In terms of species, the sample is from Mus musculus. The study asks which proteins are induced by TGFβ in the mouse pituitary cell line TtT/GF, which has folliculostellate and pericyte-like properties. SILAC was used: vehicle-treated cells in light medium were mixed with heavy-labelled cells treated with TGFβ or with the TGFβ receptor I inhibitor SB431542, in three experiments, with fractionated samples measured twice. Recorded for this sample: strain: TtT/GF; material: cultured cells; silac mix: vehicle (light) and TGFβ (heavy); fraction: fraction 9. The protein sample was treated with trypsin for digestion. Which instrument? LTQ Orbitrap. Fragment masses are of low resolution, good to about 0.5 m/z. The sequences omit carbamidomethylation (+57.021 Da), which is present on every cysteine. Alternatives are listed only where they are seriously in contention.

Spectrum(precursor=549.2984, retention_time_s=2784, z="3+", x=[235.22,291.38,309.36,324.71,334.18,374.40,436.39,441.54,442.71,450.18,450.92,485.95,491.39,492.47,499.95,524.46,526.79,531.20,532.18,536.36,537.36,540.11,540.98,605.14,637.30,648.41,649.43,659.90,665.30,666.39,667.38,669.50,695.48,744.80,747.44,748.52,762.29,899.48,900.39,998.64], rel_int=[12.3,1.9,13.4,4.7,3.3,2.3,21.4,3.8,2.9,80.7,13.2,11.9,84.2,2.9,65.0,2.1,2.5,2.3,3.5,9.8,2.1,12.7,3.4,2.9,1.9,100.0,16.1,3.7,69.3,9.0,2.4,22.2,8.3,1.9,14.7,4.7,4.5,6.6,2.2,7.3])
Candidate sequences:
1) R(+6)FPEEPHVPLEQR(+6) (99%)
Chemical formula: C61[13C]12H112N22O21 | Monoisotopic mass: 1644.8775 Da | Precursor error: -2.5 ppm | Intensity explained: 78% | Cleavages seen: 7 of 12 | Precursor neutral mass: 1644.873 Da | Stretches of unproven order: R1-E4, P9-L10, Q12-R13
Ions assigned:
y(5)+: 648.41
y(8)++: 491.39
b(7)++: 450.18
b(5)+: 665.30
b(8)++: 499.95
y(5)+ isotope: 649.43
y(6)+: 747.44
y(2)+: 309.36
b(4)+: 536.36
b(5)+ isotope: 666.39
b(8)+: 998.64
b(7)+: 899.48
y(6)+ isotope: 748.52
b(6)+: 762.29
y(11)-H2O++: 659.90
b(10)++: 605.14
y(6)++: 374.40
b(7)+ isotope: 900.39
b(4)+ isotope: 537.36